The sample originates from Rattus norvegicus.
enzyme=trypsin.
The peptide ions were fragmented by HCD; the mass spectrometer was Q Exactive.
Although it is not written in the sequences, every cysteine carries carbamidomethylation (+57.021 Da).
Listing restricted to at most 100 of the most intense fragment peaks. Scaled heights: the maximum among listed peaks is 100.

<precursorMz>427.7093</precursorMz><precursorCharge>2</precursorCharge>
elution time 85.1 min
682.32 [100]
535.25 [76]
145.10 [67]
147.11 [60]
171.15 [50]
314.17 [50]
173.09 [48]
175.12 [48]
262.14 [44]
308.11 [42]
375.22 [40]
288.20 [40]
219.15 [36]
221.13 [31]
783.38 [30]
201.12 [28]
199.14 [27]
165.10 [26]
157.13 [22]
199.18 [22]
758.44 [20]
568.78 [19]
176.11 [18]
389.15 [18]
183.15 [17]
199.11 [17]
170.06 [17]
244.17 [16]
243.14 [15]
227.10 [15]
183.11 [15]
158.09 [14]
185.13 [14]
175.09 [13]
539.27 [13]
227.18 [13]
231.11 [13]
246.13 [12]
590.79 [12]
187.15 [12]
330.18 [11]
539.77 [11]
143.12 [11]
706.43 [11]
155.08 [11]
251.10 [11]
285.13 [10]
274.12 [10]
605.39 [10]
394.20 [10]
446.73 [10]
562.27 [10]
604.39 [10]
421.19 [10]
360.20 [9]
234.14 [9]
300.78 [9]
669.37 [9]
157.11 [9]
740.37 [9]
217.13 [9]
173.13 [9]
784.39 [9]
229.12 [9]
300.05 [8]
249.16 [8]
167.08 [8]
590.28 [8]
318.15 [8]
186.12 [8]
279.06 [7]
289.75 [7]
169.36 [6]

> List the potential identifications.
ATFCLDK [confident]

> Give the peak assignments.
y1 147.11, y2 262.14, y3 375.22, y4 535.25, y5 682.32, y6 783.38, b2 173.09, b2-H2O 155.08, a2 145.10, internal CLD 389.15, internal FCL 421.19

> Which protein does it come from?
Membrane-associated progesterone receptor component 1 (Pgrmc1, P70580), residues 126 to 132 (not unique: other genes encoding it, 3).

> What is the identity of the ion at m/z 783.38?
m/z 783.38 is assigned as y6, that is, the last 6 residues (TFCLDK), charge 1+.